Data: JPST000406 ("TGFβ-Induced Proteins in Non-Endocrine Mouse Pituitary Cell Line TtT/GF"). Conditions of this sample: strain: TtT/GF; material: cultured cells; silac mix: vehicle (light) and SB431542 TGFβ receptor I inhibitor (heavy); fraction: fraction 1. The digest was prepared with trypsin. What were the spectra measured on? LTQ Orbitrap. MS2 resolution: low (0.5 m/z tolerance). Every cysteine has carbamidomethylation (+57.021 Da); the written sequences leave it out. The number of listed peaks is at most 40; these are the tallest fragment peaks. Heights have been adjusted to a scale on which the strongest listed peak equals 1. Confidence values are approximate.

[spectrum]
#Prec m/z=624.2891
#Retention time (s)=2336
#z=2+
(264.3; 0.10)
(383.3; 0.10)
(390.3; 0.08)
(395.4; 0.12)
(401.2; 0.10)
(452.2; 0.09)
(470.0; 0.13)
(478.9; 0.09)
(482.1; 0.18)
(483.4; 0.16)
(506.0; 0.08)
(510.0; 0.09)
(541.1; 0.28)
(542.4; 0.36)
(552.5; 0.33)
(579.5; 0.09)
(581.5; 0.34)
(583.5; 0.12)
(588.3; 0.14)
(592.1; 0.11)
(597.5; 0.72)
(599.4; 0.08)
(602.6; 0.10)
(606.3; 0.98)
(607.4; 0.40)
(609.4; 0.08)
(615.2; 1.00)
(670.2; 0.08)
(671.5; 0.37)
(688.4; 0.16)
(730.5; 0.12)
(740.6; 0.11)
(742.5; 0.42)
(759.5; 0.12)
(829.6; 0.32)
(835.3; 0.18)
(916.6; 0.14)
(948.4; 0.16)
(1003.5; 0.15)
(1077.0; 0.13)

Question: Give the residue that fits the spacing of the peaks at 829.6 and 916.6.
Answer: Between the peaks lies a gap of 87.0, matching serine (S), for which the residue mass is 87.0.

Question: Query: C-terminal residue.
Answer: It is lysine (K).

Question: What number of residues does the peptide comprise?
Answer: Residues: 11.

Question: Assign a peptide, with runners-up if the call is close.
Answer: EDSSSAEFLEK(+6)
Chance of being right: 0.99
Other possibilities: none in contention

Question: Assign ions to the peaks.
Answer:
y2-H2O: 264.3
y3: 395.4
b4-H2O: 401.2
y4: 542.4
precursor-H2O²⁺: 615.2
y5: 671.5
b7-H2O: 688.4
y6: 742.5
y7: 829.6
b8-H2O: 835.3
y8: 916.6
b9-H2O: 948.4
y9: 1003.5

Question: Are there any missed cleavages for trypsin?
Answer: Missed cleavages: none.

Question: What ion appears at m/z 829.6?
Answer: For m/z 829.6, the assignment is y7: the last 7 residues (SAEFLEK), charge 1+.

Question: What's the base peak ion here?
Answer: m/z 615.2 = precursor-H2O²⁺; the whole peptide after loss of water.

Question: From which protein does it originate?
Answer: Sorting nexin-1 (Snx1, Q9WV80), residues 227 to 237.